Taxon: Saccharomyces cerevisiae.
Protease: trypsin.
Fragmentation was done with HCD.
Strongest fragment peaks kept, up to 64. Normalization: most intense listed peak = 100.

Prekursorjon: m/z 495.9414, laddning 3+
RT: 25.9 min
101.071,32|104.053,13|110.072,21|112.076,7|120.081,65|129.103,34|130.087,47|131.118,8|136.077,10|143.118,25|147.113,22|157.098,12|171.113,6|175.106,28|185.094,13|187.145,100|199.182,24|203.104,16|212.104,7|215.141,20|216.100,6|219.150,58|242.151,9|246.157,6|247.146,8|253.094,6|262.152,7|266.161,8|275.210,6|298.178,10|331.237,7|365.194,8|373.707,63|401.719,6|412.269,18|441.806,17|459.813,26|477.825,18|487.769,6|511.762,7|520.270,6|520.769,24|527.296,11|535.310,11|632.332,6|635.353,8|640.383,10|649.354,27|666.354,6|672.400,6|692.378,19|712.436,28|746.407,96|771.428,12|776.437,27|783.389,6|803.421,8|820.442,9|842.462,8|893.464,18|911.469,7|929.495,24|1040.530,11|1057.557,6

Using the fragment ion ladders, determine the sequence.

The neutral mass of the precursor (m/z 495.9414, 3+) is 1484.802 Da.

y series from the C-terminal end, starting value H2O + H+ (19.018):
y1 147.113: +128.095 = K
y2 275.210: +128.097 = K
y3 412.269: +137.059 = H
y4 527.296: +115.027 = D
y5 640.383: +113.087 = L/I
y6 771.428: +131.045 = M
y7 842.462: +71.034 = A
y8 929.495: +87.033 = S
y9 1057.557: +128.062 = Q
From the final y ion to the whole peptide (MH+): 428.25 = unidentified residues

From these steps alone: <428.25>QSAMLDHKK. I and L are not distinguished.

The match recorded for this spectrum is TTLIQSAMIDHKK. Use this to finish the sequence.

- TTLI: calculated 428.263, observed 428.25
The whole peptide comes to 1484.802 Da, against 1484.802 measured.

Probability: 0.99
Fragment annotation: 101.071 Q immonium, 104.053 M immonium, 110.072 H immonium, 129.103 y1-H2O, 130.087 y1-NH3, 147.113 y1, 175.106 a2, 185.094 b2-H2O, 203.104 b2, 275.210 y2, 298.178 b3-H2O, 412.269 y3, 520.270 y9-H2O++, 520.769 y9-NH3++, 527.296 y4, 640.383 y5, 771.428 y6, 842.462 y7, 929.495 y8, 1040.530 y9-NH3, 1057.557 y9